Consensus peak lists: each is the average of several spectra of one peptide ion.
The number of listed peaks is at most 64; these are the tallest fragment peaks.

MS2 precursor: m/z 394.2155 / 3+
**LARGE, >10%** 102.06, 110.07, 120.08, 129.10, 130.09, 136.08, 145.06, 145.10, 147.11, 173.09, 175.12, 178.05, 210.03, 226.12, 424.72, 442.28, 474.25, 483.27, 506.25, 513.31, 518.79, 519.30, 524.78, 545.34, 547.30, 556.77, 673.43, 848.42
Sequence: SGAYEKELRK
Conf.: secure, 99%
Monoisotopic mass: 1179.6248 Da
Taxon: Escherichia coli
Order not shown by the fragments: Y4-E5, E7-R9
Peak assignments:
- 147.11: y1
- 545.34: y4
- 673.43: y5
- 483.27: y7^2
- 518.79: y8^2
- 547.30: y9^2
- 145.06: b2
- 129.10: y1-H2O
- 130.09: y1-NH3
- 102.06: imm(E)
- 136.08: imm(Y)
- 519.30: y8^2 isotope

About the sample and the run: The biological material was derived from Escherichia coli. The spectra were recorded with HCD fragmentation.